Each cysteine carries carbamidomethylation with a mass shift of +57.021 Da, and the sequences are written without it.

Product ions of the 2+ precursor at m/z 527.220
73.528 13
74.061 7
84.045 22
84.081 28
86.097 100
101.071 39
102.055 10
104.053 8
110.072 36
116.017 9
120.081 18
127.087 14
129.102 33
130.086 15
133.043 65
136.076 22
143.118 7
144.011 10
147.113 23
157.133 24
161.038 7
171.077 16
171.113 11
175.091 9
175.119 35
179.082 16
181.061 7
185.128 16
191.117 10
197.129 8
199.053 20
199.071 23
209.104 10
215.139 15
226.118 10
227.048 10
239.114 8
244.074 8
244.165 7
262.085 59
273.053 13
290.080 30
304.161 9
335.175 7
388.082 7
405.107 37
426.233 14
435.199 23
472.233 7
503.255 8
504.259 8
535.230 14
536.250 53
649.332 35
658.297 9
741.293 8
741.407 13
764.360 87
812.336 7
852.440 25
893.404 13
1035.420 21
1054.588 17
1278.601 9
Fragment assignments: y1 +R 175.119; y2 +E 304.161; y3 +M 435.199; y4 +T 536.250; y5 +L 649.332; y6 +D 764.360; y7 +E 893.404; b2 +CE 290.080; b3 +D 405.107; a1 133.043; a2 262.085; LT-H2O internal 197.129; LT internal 215.139; immonium T 74.061; immonium E-H2O 84.045; immonium L/I 86.097; immonium E 102.055; immonium M 104.053
Peptide candidates:
* CEDLTMER | 99%
Modifications: only the fixed ones; Theoretical neutral mass: 1052.4267 Da; Matched intensity: 48%; Bonds covered: 7 of 7; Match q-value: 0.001; From protein: Uncharacterized protein (NEMVEDRAFT_v1g243058, A7S5T2); Residues: 132-139; Observed mass: 1052.425 Da

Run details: Sample: Nematostella vectensis. Protein digestion was performed with trypsin. MS used: Q Exactive. Fragment m/z values are singly charged equivalents where a charge could be assigned, and as recorded otherwise.